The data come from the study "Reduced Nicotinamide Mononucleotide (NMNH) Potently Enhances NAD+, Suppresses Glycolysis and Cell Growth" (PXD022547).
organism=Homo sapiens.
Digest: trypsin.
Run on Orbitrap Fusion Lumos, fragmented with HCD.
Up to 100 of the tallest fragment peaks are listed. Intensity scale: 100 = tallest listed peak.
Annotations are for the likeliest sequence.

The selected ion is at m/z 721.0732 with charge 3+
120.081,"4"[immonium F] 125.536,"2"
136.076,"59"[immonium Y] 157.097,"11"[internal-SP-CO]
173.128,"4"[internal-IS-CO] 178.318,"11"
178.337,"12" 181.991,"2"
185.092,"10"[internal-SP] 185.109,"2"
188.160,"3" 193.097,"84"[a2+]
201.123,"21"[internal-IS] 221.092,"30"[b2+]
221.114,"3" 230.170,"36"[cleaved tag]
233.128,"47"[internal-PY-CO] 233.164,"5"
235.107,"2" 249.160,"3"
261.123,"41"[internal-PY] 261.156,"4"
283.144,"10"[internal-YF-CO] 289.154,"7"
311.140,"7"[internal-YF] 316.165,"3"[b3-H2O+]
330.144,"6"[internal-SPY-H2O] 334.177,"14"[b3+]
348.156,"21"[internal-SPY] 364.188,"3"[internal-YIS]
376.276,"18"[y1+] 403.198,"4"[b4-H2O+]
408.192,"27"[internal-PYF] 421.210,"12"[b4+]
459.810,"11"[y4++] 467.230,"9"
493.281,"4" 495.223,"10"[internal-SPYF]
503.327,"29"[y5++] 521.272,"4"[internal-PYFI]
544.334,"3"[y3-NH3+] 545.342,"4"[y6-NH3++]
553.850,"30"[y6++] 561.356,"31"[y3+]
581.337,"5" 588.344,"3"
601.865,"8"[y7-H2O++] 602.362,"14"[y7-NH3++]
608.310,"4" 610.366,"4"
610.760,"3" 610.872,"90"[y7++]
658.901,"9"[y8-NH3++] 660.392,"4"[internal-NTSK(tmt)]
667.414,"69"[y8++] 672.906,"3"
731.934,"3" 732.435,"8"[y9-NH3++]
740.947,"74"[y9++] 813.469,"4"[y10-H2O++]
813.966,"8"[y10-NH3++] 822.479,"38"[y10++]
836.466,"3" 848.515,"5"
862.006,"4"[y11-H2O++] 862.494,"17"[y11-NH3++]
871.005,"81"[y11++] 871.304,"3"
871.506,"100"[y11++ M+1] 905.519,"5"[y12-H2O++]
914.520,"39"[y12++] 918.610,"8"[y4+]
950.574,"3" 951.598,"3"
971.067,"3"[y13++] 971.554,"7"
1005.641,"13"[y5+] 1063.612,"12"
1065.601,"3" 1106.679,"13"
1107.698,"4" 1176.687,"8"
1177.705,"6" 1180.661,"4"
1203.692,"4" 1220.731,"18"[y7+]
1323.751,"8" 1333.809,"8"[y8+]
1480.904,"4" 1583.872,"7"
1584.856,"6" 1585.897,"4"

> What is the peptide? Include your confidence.
GYISPYFINTSK(tmt)GQK(tmt) (prob. 0.99)

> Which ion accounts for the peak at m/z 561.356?
You are looking at y3+ at m/z 561.356, which corresponds to the last 3 residues (GQK), charge 1+.

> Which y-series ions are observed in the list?
y1, y3, y4, y5, y6, y7, y8, y9, y10, y11, y12 and y13.

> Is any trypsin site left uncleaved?
After K12; 1 in total.

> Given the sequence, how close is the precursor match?
The calculated m/z comes out at 721.0734, for an error of -0.3 ppm.